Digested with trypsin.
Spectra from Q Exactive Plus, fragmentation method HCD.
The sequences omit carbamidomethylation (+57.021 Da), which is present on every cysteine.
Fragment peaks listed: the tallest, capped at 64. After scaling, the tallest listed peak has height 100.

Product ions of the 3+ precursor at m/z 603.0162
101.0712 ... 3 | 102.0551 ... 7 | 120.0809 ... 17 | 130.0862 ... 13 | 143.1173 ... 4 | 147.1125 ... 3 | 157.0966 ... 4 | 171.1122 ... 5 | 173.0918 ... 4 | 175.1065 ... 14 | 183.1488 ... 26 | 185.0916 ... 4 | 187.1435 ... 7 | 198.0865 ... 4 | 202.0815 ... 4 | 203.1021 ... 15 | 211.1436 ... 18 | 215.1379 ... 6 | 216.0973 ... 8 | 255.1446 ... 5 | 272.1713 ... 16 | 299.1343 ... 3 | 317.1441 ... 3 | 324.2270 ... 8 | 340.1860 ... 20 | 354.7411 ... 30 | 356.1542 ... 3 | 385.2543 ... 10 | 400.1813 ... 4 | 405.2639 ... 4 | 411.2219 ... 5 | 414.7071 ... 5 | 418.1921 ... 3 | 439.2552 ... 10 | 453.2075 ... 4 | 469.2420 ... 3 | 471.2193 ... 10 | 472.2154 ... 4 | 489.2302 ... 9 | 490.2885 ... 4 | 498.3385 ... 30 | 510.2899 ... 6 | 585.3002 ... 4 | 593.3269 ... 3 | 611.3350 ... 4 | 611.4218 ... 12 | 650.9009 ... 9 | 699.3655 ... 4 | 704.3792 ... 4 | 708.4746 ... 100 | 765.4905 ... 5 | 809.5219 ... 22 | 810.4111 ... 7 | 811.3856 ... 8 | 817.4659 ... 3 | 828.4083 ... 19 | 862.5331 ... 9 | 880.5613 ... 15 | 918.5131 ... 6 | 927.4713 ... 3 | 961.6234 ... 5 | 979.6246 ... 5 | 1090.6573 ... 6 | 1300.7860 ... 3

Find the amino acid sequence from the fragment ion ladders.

The uncharged mass of the precursor at m/z 603.0162 (3+) is 1806.027 Da.

Starting from water plus a proton (19.018), the y series reads from the C-terminus:
y2 272.1713: +253.1535 = a gap that could be P + R
y3 385.2543: +113.0830 = L/I
y4 498.3385: +113.0842 = L/I
y5 611.4218: +113.0833 = L/I
y6 708.4746: +97.0528 = P
y7 809.5219: +101.0473 = T
y8 880.5613: +71.0394 = A
y9 979.6246: +99.0633 = V
The gap from the last y ion to the whole peptide (MH+) is 827.41, which corresponds to an open gap

b ions in order from the N-terminus, measured from a proton (1.007):
b2 203.1021: +202.0948 = a gap that could be A + M, or T + T
b3 317.1441: +114.0420 = N
b4 418.1921: +101.0480 = T
b5 489.2302: +71.0381 = A
b7 699.3655: +210.1353 = a gap that could be L/I + P
b8 828.4083: +129.0428 = E
b9 927.4713: +99.0630 = V

Result: <gap 202.0948>NTA<gap 210.1353>EVATPLLL<gap 253.1535>, incomplete where a mass is shown. I and L are not distinguished.

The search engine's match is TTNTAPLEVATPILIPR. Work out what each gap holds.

The gap of 202.0948 is TT, calculated 202.095.
The gap of 210.1353 is PL, calculated 210.137.
The gap of 253.1535 is PR, calculated 253.154.
Calculated mass 1806.025 Da; observed 1806.027 Da.

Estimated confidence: 99%
Annotated peaks: 708.4746: y6 | 354.7411: y6++ | 498.3385: y4 | 183.1488: int PL-CO | 809.5219: y7 | 340.1860: int PLE | 828.4083: b8 | 211.1436: int PL | 272.1713: y2 | 203.1021: b2 | 880.5613: y8 | 175.1065: a2 | 611.4218: y5 | 385.2543: y3 | 471.2193: b5-H2O | 439.2552: int PLEV | 650.9009: y12-H2O++ | 489.2302: b5 | 811.3856: b8-NH3 | 216.0973: int TN | 324.2270: int PIL | 102.0551: imm. E | 1090.6573: y10-H2O | 510.2899: int PLEVA | 961.6234: y9-H2O | 979.6246: y9 | 171.1122: int VA | 255.1446: y2-NH3 | 411.2219: int APLE | 405.2639: y7++ | 143.1173: int VA-CO | 173.0918: int TA | 699.3655: b7 | 198.0865: int TN-H2O | 185.0916: b2-H2O | 400.1813: b4-H2O | 611.3350: int PLEVAT | 927.4713: b9 | 299.1343: b3-H2O | 418.1921: b4 | 317.1441: b3 | 1300.7860: y12-H2O